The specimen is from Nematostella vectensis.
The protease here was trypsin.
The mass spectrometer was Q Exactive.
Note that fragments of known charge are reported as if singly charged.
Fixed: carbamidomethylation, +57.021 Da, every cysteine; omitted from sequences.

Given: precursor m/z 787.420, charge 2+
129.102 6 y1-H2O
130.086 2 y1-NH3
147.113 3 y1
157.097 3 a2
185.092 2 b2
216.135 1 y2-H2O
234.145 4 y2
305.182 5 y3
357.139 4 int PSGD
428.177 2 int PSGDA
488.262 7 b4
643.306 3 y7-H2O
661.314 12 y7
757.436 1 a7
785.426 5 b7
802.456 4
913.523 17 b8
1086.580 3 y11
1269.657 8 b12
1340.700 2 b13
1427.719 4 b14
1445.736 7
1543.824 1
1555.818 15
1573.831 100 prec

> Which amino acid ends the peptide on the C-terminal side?
Lysine, i.e. K.

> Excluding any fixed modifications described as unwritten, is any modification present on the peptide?
Modifications to report: none.

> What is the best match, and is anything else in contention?
SPFRPTVKPSGDASK (very strong, 99%)

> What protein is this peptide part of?
Calponin-homology (CH) domain-containing protein (NEMVEDRAFT_v1g239614, A7RNL3), residues 1854 to 1868.

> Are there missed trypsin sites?
There are none.

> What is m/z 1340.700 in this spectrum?
The peak at m/z 1340.700 is assigned to b13, which represents the first 13 residues (SPFRPTVKPSGDA), charge 1+.